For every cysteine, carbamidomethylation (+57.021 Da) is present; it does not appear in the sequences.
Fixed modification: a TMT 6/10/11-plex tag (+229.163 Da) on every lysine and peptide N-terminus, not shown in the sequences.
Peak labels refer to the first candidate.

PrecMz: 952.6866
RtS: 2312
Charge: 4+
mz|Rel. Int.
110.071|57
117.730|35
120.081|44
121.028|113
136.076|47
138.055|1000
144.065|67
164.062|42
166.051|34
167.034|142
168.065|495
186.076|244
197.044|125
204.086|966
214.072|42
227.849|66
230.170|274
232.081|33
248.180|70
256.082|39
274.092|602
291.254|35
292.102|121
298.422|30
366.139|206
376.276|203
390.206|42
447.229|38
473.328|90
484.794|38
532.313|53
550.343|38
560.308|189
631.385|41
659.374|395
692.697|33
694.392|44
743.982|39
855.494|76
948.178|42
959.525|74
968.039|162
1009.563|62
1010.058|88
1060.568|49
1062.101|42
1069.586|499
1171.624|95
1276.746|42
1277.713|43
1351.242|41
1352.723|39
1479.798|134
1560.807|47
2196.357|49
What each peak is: y1 +K (376.276) | b1 +C (390.206) | b2 +G (447.229) | b3 +L (560.308) | b4 +V (659.374) | b6 +PV (855.494) | a3 (532.313) | a4 (631.385) | oxonium HexNAc fragment (138.055) | oxonium HexNAc fragment (144.065) | oxonium HexNAc-2H2O (168.065) | oxonium HexNAc-H2O (186.076) | oxonium HexNAc (204.086) | oxonium NeuAc-H2O (274.092) | oxonium NeuAc (292.102) | oxonium HexHexNAc (366.139) | Y0 2+ (968.039) | Y1 2+ (1069.586) | imm. Y (136.076) | tag ion (230.170)
Assignment: CGLVPVLAENYN(HexNAc3Hex6NeuAc1)K
Confidence: good
PTMs: an N-glycan of composition HexNAc3Hex6NeuAc1 on N12; Elemental formula: C152[13C]8H261N23[15N]2O77S; Precursor mass error: -0.9 ppm; Explained intensity: 74%; Bond coverage: 6 of 12; Protein: Serotransferrin (TF, P02787); Location: 421-433; Order not shown by the fragments: P5-V6, L7-N12

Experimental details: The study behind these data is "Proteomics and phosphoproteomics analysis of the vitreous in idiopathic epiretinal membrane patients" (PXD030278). The sample was sourced from Homo sapiens. Digestion protease: trypsin. The instrument in this experiment was Orbitrap Exploris 480; ions were fragmented by HCD.